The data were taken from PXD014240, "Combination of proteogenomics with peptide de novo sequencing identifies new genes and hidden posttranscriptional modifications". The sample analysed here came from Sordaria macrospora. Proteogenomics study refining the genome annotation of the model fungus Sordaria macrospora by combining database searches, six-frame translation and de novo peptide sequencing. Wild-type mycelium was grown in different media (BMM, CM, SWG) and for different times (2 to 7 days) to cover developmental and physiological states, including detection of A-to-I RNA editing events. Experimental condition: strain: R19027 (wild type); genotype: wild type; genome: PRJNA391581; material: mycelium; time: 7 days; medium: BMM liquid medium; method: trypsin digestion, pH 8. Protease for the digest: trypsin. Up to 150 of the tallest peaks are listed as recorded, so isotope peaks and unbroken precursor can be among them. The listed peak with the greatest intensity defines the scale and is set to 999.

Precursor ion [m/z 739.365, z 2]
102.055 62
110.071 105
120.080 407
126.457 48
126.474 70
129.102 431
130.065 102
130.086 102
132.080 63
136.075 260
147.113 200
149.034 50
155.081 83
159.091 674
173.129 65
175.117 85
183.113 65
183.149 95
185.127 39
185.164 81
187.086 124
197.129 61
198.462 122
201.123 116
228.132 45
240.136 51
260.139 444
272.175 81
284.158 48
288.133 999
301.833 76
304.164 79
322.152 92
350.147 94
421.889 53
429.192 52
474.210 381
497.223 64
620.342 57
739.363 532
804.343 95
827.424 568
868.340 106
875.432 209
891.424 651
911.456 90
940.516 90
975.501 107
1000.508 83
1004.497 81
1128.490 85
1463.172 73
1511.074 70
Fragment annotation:
y1-H2O: 129.10
y1-NH3: 130.09
y1: 147.11
internal-PG: 155.08
immonium W: 159.09
internal-SL-CO: 173.13
internal-SL-H2O: 183.11
internal-SL: 201.12
a2: 260.14
b2: 288.13
b3: 474.21
precursor²⁺: 739.36
y9-CH4SO: 827.42
y9: 891.42
y10: 1004.50
Proposed peptides:
1) TWWIPGM[Oxidation]ADGSLK (strong)
PTMs: oxidation on M7; Elemental formula: C68H100N16O19S; Monoisotopic mass: 1476.7071 Da; Intensity explained: 60%; Bond coverage: 4 of 12; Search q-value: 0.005; From protein: Uncharacterized protein (SMACR_09267, A0A8S8ZEP6); Observed mass: 1476.715 Da; Order taken from the database: T1-W2, P5-L12